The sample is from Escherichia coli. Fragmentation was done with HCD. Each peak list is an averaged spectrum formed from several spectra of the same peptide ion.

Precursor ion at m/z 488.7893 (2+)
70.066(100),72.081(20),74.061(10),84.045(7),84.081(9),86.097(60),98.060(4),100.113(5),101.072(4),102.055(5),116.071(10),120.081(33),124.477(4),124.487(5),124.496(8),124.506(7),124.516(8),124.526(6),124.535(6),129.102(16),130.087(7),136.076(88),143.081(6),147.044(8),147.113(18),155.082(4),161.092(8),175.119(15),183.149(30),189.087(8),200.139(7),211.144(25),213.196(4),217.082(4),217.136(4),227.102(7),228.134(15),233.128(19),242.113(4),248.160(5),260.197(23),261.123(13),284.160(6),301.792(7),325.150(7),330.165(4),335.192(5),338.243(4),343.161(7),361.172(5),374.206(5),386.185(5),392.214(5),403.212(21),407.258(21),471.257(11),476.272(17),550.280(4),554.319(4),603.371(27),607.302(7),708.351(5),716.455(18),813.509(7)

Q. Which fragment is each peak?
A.
ion	m/z
P immonium	70.07
E-H2O immonium	84.05
K-NH3 immonium	84.08
L/I immonium	86.10
E immonium	102.06
y_1-H2O	129.10
y_1-NH3	130.09
Y immonium	136.08
y_1	147.11
internal PL-CO	183.15
internal SE-CO	189.09
internal PL	211.14
internal SE	217.08
a_2	233.13
y_2	260.20
b_2	261.12
internal SEL	330.17
internal PLI(me)	338.24
b_3	374.21
y_7++	407.26
y_4	476.27
internal PLI(me)SE	554.32
y_5	603.37
y_6	716.46
y_7	813.51

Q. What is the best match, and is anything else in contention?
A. {"YPLI(me)SELK": 0.99}

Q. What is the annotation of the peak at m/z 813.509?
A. The peak at m/z 813.509 is the ion y_7, which here means the last 7 residues (PLISELK), charge 1+.

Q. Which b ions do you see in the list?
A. b2 and b3.

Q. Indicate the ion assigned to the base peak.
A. Peak at m/z 70.066, assigned P immonium: the immonium ion of proline.

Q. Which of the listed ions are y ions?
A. y1, y2, y4, y5, y6 and y7.